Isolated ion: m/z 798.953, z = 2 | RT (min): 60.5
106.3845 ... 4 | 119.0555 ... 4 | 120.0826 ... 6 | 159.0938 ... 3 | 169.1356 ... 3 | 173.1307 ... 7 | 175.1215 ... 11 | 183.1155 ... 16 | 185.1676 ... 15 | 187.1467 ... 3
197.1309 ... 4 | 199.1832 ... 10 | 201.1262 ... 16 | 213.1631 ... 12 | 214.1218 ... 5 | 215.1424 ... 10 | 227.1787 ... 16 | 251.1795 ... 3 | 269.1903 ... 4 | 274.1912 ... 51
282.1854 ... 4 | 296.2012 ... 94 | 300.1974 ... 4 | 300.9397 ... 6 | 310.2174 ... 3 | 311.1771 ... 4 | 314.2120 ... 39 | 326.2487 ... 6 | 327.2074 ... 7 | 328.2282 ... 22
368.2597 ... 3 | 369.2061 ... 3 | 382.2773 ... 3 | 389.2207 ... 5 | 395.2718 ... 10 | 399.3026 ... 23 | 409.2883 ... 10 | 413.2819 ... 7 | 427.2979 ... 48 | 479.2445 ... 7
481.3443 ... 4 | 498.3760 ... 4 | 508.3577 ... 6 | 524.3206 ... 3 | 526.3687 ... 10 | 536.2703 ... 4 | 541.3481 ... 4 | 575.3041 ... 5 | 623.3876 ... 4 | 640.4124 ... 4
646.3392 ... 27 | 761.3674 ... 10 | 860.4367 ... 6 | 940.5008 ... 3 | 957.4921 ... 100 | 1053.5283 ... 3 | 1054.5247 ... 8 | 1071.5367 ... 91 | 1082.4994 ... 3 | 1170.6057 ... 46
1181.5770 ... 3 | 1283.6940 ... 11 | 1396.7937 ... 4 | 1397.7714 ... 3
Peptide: VTLLVNPVDAWDVR
P(correct): 0.99
Next best: none in contention
Mods: none
Elemental formula: C73H117N19O21
Monoisotopic mass: 1595.8671 Da
Backbone bonds with an ion: 12 of 13
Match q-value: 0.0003
Source protein: Phage major capsid protein (CNY62_02465, A0A291BVU1)
Position in protein: 271-284
Species: Brochothrix thermosphacta
Neutral mass: 1595.891 Da
Residues the ladder does not order: V1-T2
Fragment annotation:
106.3845 ... 4 [unknown] | 119.0555 ... 4 [unknown] | 120.0826 ... 6 [unknown] | 159.0938 ... 3 [immonium W] | 169.1356 ... 3 [int PV-CO] | 173.1307 ... 7 [a2] | 175.1215 ... 11 [y1] | 183.1155 ... 16 [b2-H2O] | 185.1676 ... 15 [int LV-CO] | 187.1467 ... 3 [int TL-CO]
197.1309 ... 4 [int PV] | 199.1832 ... 10 [int LL-CO] | 201.1262 ... 16 [b2] | 213.1631 ... 12 [int LV] | 214.1218 ... 5 [int VN] | 215.1424 ... 10 [int TL] | 227.1787 ... 16 [int LL] | 251.1795 ... 3 [unknown] | 269.1903 ... 4 [unknown] | 274.1912 ... 51 [y2]
282.1854 ... 4 [unknown] | 296.2012 ... 94 [b3-H2O] | 300.1974 ... 4 [unknown] | 300.9397 ... 6 [unknown] | 310.2174 ... 3 [int TLL-H2O] | 311.1771 ... 4 [int VNP] | 314.2120 ... 39 [b3] | 326.2487 ... 6 [int LLV] | 327.2074 ... 7 [int LVN] | 328.2282 ... 22 [int TLL]
368.2597 ... 3 [unknown] | 369.2061 ... 3 [unknown] | 382.2773 ... 3 [unknown] | 389.2207 ... 5 [y3] | 395.2718 ... 10 [unknown] | 399.3026 ... 23 [a4] | 409.2883 ... 10 [b4-H2O] | 413.2819 ... 7 [unknown] | 427.2979 ... 48 [b4] | 479.2445 ... 7 [y8++]
481.3443 ... 4 [unknown] | 498.3760 ... 4 [unknown] | 508.3577 ... 6 [b5-H2O] | 524.3206 ... 3 [unknown] | 526.3687 ... 10 [b5] | 536.2703 ... 4 [y9++] | 541.3481 ... 4 [unknown] | 575.3041 ... 5 [y4] | 623.3876 ... 4 [b6-NH3] | 640.4124 ... 4 [b6]
646.3392 ... 27 [y5] | 761.3674 ... 10 [y6] | 860.4367 ... 6 [y7] | 940.5008 ... 3 [unknown] | 957.4921 ... 100 [y8] | 1053.5283 ... 3 [y9-H2O] | 1054.5247 ... 8 [unknown] | 1071.5367 ... 91 [y9] | 1082.4994 ... 3 [unknown] | 1170.6057 ... 46 [y10]
1181.5770 ... 3 [unknown] | 1283.6940 ... 11 [y11] | 1396.7937 ... 4 [unknown] | 1397.7714 ... 3 [unknown]

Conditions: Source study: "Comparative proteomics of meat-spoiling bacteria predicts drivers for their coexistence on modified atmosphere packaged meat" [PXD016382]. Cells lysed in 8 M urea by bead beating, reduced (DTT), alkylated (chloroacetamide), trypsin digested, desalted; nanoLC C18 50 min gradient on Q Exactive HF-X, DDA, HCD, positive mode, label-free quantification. Sample conditions: material: bacterial cells; medium: meat simulation medium; time: exponential growth phase. Digestion: trypsin. Note that the data were acquired on Q Exactive HF-X with HCD fragmentation.